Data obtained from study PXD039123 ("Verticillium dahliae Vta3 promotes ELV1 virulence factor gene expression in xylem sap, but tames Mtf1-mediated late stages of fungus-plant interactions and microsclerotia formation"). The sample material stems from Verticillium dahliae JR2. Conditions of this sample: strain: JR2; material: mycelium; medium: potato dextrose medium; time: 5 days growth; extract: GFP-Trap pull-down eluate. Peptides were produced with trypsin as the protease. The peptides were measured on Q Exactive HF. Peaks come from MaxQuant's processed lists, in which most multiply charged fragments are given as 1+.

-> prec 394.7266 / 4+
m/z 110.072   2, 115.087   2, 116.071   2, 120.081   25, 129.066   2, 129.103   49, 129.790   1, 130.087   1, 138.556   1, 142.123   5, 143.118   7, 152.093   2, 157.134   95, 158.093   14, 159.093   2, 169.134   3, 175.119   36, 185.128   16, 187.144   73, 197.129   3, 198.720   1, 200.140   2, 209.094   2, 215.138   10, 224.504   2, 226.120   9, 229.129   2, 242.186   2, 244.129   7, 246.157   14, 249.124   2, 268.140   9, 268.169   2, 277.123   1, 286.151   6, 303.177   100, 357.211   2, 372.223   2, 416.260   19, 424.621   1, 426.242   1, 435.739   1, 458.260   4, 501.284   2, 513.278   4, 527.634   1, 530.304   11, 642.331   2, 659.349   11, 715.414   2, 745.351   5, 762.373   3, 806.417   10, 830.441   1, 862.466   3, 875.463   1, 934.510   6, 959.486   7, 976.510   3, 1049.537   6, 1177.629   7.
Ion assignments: 303.177 y3, 157.134 a2, 187.144 internal IT-CO, 175.119 y1, 120.081 F immonium, 416.260 y4, 185.128 b2, 158.093 y1-NH3, 246.157 y2, 530.304 y5, 659.349 y6, 215.138 internal IT, 806.417 y7, 244.129 internal KD, 1177.629 y10, 1049.537 y9, 934.510 y8, 286.151 y3-NH3, 513.278 y5-NH3, 458.260 internal TLKD, 197.129 internal IT-H2O, 372.223 internal KDK, 229.129 y2-NH3, 129.066 internal GA, 242.186 internal LK, 268.169 b3-H2O, 357.211 internal LKD, 152.093 y3 2+
Proposed peptide: AITLKDKFENLGAR (prob. 0.99)
Mods: none
Monoisotopic mass: 1574.8780 Da
Error: -0.5 ppm
Bonds covered: 11 of 13
Observed mass: 1574.877 Da
Order taken from the database: A1-I2, T3-L4